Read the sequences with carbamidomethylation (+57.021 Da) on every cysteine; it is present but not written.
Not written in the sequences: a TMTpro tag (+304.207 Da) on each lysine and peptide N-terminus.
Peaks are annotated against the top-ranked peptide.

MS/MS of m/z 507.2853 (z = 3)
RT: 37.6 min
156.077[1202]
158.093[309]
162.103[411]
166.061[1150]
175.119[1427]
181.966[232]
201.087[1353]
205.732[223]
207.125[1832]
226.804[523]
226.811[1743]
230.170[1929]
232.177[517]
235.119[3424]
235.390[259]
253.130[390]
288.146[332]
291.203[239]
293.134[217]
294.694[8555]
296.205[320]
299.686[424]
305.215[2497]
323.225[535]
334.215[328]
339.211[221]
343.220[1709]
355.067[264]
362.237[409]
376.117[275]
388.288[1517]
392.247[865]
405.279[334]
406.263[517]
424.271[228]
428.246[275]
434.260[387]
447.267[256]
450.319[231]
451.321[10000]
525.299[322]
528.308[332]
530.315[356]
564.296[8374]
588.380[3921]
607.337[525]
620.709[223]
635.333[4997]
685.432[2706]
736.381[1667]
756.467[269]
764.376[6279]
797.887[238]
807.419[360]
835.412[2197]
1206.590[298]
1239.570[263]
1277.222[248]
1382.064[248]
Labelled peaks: 451.321: y(1); 588.380: y(2); 294.694: y(2)^2; 685.432: y(3); 343.220: y(3)^2; 756.467: y(4); 392.247: b(1); 564.296: b(3); 635.333: b(4); 764.376: b(5); 835.412: b(6); 607.337: a(4); 736.381: a(5); 807.419: a(6); 201.087: internal AE; 207.125: internal PH-CO; 235.119: internal PH; 305.215: whole tag
Peptide call: SGDAEAPHK
Confidence in the match: 0.99
Modifications: only the fixed ones; Elemental formula: C53[13C]14H108N14[15N]4O21; Monoisotopic mass: 1518.8288 Da; Mass error: +3.5 ppm; Share of listed intensity explained: 75%; Cleavages seen: 7 of 8; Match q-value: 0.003; Organism: Rattus norvegicus; Order not shown by the fragments: G2-D3

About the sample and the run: Sampled organism(s): Rattus norvegicus. Sample conditions: material: whole brain. Protease used: trypsin. Fragmentation by HCD; spectra measured on Orbitrap Fusion.